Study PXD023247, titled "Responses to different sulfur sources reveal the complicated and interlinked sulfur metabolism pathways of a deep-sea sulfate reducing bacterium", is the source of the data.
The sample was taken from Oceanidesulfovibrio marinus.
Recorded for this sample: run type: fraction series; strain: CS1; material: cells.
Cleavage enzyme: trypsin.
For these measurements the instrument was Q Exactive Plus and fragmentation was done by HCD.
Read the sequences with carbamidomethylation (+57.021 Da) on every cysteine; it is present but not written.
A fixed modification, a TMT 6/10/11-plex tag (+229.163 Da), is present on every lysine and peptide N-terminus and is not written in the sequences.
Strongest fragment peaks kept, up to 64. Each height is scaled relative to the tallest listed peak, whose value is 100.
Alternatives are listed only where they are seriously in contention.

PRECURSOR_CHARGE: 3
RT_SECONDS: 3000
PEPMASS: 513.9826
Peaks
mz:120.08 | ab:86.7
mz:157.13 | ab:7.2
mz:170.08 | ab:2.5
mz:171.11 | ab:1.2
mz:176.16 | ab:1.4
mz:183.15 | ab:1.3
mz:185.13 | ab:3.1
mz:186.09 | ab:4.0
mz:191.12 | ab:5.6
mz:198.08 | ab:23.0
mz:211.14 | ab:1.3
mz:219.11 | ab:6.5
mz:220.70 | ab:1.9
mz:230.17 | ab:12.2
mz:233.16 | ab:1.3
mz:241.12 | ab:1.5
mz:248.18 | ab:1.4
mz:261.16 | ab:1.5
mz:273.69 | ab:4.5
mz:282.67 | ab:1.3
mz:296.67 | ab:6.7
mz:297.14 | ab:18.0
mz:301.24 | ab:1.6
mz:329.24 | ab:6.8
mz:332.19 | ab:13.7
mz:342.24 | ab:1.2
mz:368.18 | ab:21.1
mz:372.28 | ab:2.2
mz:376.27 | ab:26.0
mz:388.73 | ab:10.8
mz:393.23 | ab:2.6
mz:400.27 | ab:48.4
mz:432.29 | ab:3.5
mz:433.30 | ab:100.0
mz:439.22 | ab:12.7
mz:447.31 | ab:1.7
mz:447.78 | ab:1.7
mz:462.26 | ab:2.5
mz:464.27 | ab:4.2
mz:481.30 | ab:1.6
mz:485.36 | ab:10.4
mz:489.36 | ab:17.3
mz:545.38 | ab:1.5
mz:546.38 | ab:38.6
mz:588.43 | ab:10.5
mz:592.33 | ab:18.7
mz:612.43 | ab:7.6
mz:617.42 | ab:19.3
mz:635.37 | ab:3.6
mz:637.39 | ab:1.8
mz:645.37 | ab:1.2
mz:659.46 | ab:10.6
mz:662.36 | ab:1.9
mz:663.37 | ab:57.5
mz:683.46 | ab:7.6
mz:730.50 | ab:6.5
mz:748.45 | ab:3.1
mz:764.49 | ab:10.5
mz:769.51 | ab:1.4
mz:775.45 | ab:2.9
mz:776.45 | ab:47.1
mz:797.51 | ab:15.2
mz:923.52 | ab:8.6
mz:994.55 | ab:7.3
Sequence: YAQALFALGK, 99%
PTMs: only the fixed ones; Molecular formula: C68[13C]8H120N14[15N]2O17; Monoisotopic mass: 1538.9226 Da; Bonds covered: 9 of 9; Protein: ATP synthase subunit delta (atpH, A0ABX6NIG0); Protein's organism: Oceanidesulfovibrio marinus; Neutral mass: 1538.926 Da; Residues the ladder does not order: none
What each peak is: 376.27: y1, 433.30: y2, 546.38: y3, 273.69: y3 2+, 617.42: y4, 764.49: y5, 393.23: b1, 464.27: b2, 592.33: b3, 663.37: b4, 776.45: b5, 923.52: b6, 994.55: b7, 635.37: a4, 748.45: a5, 157.13: int. AL-CO, 171.11: int. LG, 185.13: int. AL, 191.12: int. FA-CO, 219.11: int. FA, 233.16: int. LF-CO, 261.16: int. LF, 120.08: immonium F, 230.17: whole tag